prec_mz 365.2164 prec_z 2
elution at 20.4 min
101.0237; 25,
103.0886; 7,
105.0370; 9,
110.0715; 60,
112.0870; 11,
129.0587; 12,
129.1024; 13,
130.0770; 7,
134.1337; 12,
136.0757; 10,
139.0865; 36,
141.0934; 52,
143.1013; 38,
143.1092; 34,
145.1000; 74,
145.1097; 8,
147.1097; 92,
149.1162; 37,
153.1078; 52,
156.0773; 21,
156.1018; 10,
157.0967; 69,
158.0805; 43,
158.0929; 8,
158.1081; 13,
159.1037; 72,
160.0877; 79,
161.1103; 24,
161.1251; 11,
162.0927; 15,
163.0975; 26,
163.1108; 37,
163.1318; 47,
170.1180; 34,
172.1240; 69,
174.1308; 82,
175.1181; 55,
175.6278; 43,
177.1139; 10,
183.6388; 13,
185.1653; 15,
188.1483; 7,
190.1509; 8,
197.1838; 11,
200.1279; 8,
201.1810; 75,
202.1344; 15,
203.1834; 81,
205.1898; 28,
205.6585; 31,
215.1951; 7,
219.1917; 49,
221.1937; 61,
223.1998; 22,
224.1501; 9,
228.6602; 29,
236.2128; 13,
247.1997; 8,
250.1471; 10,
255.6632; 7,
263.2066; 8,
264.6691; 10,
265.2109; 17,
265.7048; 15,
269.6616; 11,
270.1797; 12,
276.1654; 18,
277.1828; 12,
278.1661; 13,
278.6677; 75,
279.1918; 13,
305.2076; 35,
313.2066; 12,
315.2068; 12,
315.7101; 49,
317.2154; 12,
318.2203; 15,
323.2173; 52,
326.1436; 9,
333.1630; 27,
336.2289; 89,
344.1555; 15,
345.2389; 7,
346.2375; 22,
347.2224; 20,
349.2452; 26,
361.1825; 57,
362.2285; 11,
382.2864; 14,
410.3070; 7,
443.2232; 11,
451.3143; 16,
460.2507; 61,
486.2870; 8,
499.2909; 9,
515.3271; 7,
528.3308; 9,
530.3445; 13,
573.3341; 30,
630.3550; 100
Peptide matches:
1. VGLVGER (95%)
PTMs: none
Matched intensity: 17%
Bonds covered: 5 of 6
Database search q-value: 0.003
Identified fragments: y1 +R (175.1181), y3 +GE (361.1825), y4 +V (460.2507), y5 +L (573.3341), y6 +G (630.3550), b2 +VG (157.0967), b3 +L (270.1797), y1-NH3 (158.0929), y3-NH3 (344.1555), y4-NH3 (443.2232), y5-H2O(2+) (278.1661), b2-H2O (139.0865), a2 (129.1024), imm. R-NH3 (112.0870)

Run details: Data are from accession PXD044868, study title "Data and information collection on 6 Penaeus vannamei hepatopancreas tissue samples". The sample was prepared from Penaeus vannamei. Sample conditions: material: hepatopancreas; treatment: white spot syndrome virus infection; time: 12 h post infection. The digest was prepared with trypsin. MS instrument: Q Exactive HF.